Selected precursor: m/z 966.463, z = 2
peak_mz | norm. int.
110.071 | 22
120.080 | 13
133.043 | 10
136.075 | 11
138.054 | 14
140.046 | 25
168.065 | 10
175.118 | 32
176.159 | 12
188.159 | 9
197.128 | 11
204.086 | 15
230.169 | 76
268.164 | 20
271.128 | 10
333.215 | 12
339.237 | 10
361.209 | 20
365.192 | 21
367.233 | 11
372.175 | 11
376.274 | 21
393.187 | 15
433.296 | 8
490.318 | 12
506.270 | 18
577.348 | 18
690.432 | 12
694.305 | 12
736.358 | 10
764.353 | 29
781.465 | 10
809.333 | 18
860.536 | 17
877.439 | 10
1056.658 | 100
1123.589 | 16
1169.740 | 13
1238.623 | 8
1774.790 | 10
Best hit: (tmt)-MMSDN(deam)ATVC(cam)GFSILR
Reliability: 0.75
Precursor neutral mass: 1930.911 Da
Peak labels:
120.080 → imm. F
133.043 → imm. C(cam)
175.118 → y1
230.169 → whole tag
333.215 → a1
361.209 → b1
694.305 → b4
809.333 → b5
1123.589 → y10
1238.623 → y11

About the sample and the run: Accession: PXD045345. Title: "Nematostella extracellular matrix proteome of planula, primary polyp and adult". The biological material was derived from Nematostella vectensis. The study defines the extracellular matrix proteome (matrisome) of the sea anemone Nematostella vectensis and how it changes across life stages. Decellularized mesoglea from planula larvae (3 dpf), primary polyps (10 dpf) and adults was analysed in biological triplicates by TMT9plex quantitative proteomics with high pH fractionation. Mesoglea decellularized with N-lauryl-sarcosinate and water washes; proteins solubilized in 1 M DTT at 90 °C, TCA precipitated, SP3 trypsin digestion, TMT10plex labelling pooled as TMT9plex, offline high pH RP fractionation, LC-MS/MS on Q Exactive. Recorded for this sample: material: decellularized mesoglea (extracellular matrix). Peptides were produced with trypsin as the protease. MS used: Q Exactive.